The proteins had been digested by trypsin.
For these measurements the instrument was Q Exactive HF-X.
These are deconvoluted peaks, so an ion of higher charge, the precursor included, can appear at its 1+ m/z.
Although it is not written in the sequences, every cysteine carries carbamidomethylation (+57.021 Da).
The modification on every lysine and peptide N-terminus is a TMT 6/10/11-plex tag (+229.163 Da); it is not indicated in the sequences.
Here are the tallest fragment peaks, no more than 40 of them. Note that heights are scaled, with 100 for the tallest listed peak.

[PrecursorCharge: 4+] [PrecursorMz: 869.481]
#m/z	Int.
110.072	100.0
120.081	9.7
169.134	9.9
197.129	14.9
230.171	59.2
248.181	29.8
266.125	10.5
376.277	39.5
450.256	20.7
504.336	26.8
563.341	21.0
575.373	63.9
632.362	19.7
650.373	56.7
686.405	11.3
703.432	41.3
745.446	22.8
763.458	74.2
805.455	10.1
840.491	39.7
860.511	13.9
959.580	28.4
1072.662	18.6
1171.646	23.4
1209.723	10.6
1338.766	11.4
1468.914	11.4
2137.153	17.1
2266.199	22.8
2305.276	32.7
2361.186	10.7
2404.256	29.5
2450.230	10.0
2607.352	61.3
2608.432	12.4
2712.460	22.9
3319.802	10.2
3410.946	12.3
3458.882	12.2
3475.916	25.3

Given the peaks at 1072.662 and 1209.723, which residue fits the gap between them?
The spacing of 137.061 matches histidine (H), whose residue mass is 137.059.

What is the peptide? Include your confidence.
GYISIPVIHEQNVTRPAAQPSFHQAQK [0.99]

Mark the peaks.
imm. H 110.072
imm. F 120.081
int. PV-CO 169.134
int. PV 197.129
tag ion 230.171
int. HQ 266.125
y1 376.277
b2 450.256
y2 504.336
b3 563.341
y3 575.373
b4 650.373
y4-NH3 686.405
y4 703.432
b5-H2O 745.446
b5 763.458
y5 840.491
b6 860.511
b7 959.580
b8 1072.662
y8 1171.646
b9 1209.723
b10 1338.766
y17 2137.153
y18 2266.199
y22 2712.460

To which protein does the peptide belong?
BAG family molecular chaperone regulator 3 (BAG3, O95817), residues 204 to 230.

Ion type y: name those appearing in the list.
y1, y2, y3, y4, y5, y8, y17, y18 and y22.

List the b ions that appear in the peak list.
b2, b3, b4, b5, b6, b7, b8, b9 and b10.

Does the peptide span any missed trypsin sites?
None.